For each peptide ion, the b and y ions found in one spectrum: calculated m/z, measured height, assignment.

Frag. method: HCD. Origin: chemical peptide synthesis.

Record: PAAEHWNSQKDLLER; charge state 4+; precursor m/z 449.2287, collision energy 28
169.097 (17.4) = b(2)
175.119 (24.6) = y(1)
240.134 (18.8) = b(3)
253.622 (15.9) = b(5)(2+)
265.668 (2.9) = y(4)(2+)
304.162 (29.0) = y(2)
346.661 (8.7) = b(6)(2+)
369.177 (15.9) = b(4)
387.229 (10.1) = y(6)(2+)
403.683 (15.9) = b(7)(2+)
417.246 (79.7) = y(3)
422.195 (34.8) = b(11)(3+)
430.226 (2.9) = y(10)(3+)
447.199 (11.6) = b(8)(2+)
459.890 (10.1) = b(12)(3+)
475.913 (18.8) = y(11)(3+)
494.775 (15.9) = y(8)(2+)
506.236 (36.2) = b(5)
511.228 (7.2) = b(9)(2+)
518.927 (5.8) = y(12)(3+)
530.330 (72.5) = y(4)
542.606 (36.2) = y(13)(3+)
551.796 (36.2) = y(9)(2+)
566.285 (84.1) = y(14)(3+)
575.275 (7.2) = b(10)(2+)
632.789 (13.0) = b(11)(2+)
644.836 (31.9) = y(10)(2+)
645.357 (100.0) = y(5)
689.331 (1.4) = b(12)(2+)
692.315 (4.3) = b(6)
713.365 (13.0) = y(11)(2+)
773.452 (17.4) = y(6)
777.887 (5.8) = y(12)(2+)
806.358 (2.9) = b(7)
893.390 (2.9) = b(8)
901.510 (2.9) = y(7)
988.542 (2.9) = y(8)
1021.449 (2.9) = b(9)
1102.585 (1.4) = y(9)

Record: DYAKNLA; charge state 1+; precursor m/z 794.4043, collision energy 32
279.098 (96.0) = b(2)
317.182 (7.0) = y(3)
350.135 (49.0) = b(3)
445.277 (59.0) = y(4)
478.230 (30.0) = b(4)
516.314 (21.0) = y(5)
592.273 (100.0) = b(5)
679.377 (7.0) = y(6)
705.357 (60.0) = b(6)

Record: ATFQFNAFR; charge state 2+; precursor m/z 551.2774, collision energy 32
173.092 (14.0) = b(2)
175.119 (10.0) = y(1)
322.187 (9.0) = y(2)
391.701 (3.0) = y(6)(2+)
393.224 (11.0) = y(3)
448.219 (4.0) = b(4)
465.235 (4.0) = y(7)(2+)
507.267 (32.0) = y(4)
654.336 (100.0) = y(5)
782.394 (65.0) = y(6)
929.463 (47.0) = y(7)
1030.510 (3.0) = y(8)

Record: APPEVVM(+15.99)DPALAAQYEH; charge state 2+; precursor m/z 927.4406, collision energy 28
156.077 (53.0) = y(1)
169.097 (55.0) = b(2)
266.150 (9.0) = b(3)
285.119 (18.0) = y(2)
395.193 (32.0) = b(4)
448.183 (25.0) = y(3)
494.261 (50.0) = b(5)
576.241 (13.0) = y(4)
593.329 (34.0) = b(6)
647.278 (29.0) = y(5)
718.315 (25.0) = y(6)
740.365 (14.0) = b(7)
831.400 (14.0) = y(7)
843.396 (29.0) = y(15)(2+)
855.392 (28.0) = b(8)
891.922 (100.0) = y(16)(2+)
902.437 (4.0) = y(8)
952.444 (4.0) = b(9)
999.489 (90.0) = y(9)
1023.482 (6.0) = b(10)
1114.516 (23.0) = y(10)
1136.566 (9.0) = b(11)
1207.603 (8.0) = b(12)
1261.552 (24.0) = y(11)
1278.640 (4.0) = b(13)
1360.620 (26.0) = y(12)
1406.698 (3.0) = b(14)
1459.689 (7.0) = y(13)
1569.762 (1.0) = b(15)
1588.731 (3.0) = y(14)
1685.784 (29.0) = y(15)
1698.804 (2.0) = b(16)